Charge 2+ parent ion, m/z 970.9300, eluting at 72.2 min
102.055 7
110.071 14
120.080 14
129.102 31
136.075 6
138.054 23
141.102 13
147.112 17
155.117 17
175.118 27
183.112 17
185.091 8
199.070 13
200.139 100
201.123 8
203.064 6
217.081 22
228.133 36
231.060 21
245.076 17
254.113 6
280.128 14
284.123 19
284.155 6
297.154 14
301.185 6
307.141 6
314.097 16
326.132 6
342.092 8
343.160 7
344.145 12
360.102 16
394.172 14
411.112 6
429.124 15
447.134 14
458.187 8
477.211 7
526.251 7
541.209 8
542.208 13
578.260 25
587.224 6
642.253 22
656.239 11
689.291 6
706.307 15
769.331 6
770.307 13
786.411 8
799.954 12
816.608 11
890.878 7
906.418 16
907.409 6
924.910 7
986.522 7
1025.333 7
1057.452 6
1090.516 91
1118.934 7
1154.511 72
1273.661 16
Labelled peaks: y1 +K (147.112), y2 +C[Carbamidomethyl] (307.141), y3 +S (394.172), y4 +M[Oxidation] (541.209), y5 +T (642.253), y6 +Q (770.307), y9 +SSI (1057.452), y10 +P (1154.511), b2 +NI (228.133), b3 +D (343.160), b4 +D (458.187), b5 +E (587.224), y1-H2O (129.102), y5-CH4SO (578.260), y8-NH3++ (477.211), y10-CH4SO (1090.516), b3-NH3 (326.132), b6-H2O (656.239), b7-H2O (769.331), a2 (200.139), int DDE-H2O (342.092), int IDD (344.145), int DDE (360.102), int DDES (447.134), immonium E (102.055)
Candidates, best first:
* NIDDESLPSSIQTM[Oxidation]SC[Carbamidomethyl]K, almost certain, 99%
Elemental formula: C77H129N21O33S2; Calculated monoisotopic mass: 1939.8503 Da; Mass error: -2.5 ppm; Precursor neutral mass: 1939.845 Da

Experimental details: The material is from Homo sapiens. Sample details: material: peripheral blood mononuclear cells; treatment: untreated control; extract: nuclear proteins; method: Q Exactive LC-MS/MS. Enzyme: trypsin. Precursors were fragmented using HCD.